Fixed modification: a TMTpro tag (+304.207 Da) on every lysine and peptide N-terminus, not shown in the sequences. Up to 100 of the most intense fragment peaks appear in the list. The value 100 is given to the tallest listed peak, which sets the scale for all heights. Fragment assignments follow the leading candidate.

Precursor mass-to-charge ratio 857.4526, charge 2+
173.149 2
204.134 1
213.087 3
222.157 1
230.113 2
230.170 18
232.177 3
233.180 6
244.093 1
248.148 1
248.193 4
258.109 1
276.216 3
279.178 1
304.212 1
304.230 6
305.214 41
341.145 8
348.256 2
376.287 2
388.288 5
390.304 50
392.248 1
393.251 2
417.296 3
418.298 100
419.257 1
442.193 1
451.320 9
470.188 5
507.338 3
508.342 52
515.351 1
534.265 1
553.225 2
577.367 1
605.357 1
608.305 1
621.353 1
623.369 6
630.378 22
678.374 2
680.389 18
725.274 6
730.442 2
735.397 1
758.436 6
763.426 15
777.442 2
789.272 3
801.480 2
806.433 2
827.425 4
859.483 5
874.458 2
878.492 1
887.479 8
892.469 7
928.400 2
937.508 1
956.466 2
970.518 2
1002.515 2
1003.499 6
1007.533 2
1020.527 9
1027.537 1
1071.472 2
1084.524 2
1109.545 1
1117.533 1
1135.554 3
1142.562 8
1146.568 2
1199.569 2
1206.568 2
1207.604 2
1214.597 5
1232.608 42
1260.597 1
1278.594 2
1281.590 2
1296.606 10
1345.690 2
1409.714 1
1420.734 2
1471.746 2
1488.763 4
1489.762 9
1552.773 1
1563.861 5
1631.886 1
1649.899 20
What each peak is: 451.320: y1 +K, 508.342: y2 +G, 623.369: y3 +D, 680.389: y4 +G, 827.425: y5 +M[Oxidation], 956.466: y6 +E, 1084.524: y7 +Q, 1296.606: y9 +PD, 418.298: b1 +L, 515.351: b2 +P, 630.378: b3 +D, 758.436: b4 +Q, 887.479: b5 +E, 1206.568: b8 +M[Oxidation]GD, 605.357: y3-H2O, 763.426: y5-CH4SO, 892.469: y6-CH4SO, 1020.527: y7-CH4SO, 1135.554: y8-CH4SO, 1232.608: y9-CH4SO, 1278.594: y9-H2O, 970.518: b6-CH4SO, 1027.537: b7-CH4SO, 1142.562: b8-CH4SO, 390.304: a1, 730.442: a4, 859.483: a5, 213.087: internal PD, 230.113: internal QE-CO, 244.093: internal DQ, 258.109: internal QE, 341.145: internal PDQ, 470.188: internal PDQE, 305.214: whole tag
Best candidate: LPDQEM[Oxidation]GDGK, probability 0.99
Mods: oxidation on M6
Monoisotopic mass: 1712.8900 Da
Bond coverage: 9 of 9
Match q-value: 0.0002
From protein: Brefeldin A-inhibited guanine nucleotide-exchange protein 2 (Arfgef2, A2A5R2)
Measured neutral mass: 1712.891 Da
Order not fixed by the main ion series: none

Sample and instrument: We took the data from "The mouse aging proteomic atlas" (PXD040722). The sample derives from Mus musculus. Sample details: strain: C57BL/6J; genotype: wild type; mixed in run: ages 6, 15, 24 and 30 months. Protein cleavage by trypsin. Recorded on Orbitrap Fusion Lumos.